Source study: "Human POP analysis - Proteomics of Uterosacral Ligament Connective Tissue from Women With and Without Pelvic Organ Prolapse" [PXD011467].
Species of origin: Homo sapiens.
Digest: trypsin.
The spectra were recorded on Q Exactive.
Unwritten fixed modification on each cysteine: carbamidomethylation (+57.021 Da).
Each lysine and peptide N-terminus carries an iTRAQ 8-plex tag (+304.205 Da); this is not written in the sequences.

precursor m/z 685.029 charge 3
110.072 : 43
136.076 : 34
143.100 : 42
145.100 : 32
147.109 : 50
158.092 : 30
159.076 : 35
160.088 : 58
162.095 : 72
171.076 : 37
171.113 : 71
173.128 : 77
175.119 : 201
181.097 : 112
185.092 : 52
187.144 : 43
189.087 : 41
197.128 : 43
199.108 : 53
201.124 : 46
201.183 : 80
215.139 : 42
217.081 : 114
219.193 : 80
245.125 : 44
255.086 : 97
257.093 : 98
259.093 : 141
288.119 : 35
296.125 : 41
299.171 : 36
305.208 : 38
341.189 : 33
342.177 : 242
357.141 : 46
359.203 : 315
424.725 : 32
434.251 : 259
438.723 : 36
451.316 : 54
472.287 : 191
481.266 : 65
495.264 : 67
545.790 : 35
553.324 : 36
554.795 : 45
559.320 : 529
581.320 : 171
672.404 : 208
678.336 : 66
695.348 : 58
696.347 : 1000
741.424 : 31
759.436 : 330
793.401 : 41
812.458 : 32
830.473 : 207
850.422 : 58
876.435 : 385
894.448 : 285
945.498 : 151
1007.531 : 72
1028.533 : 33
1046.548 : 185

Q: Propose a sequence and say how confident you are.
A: EFDPTITDASLSLPSR
P(correct): 99%
Also possible: none found

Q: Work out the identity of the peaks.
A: y1-NH3 158.092; int AS 159.076; int PT-CO 171.113; int SL-CO 173.128; y1 175.119; int PT-H2O 181.097; int PS 185.092; int TI-CO 187.144; int TD-CO 189.087; int TI-H2O 197.128; int PT 199.108; int SL 201.124; int TI 215.139; int TD 217.081; y2-NH3 245.125; int TDA 288.119; y3-H2O 341.189; y3-NH3 342.177; y3 359.203; b1 434.251; y4 472.287; a2 553.324; y5 559.320; b2 581.320; y6 672.404; b3-H2O 678.336; b3 696.347; y7-H2O 741.424; y7 759.436; b4 793.401; y8-H2O 812.458; y8 830.473; b5-H2O 876.435; b5 894.448; y9 945.498; b6 1007.531; y10-H2O 1028.533; y10 1046.548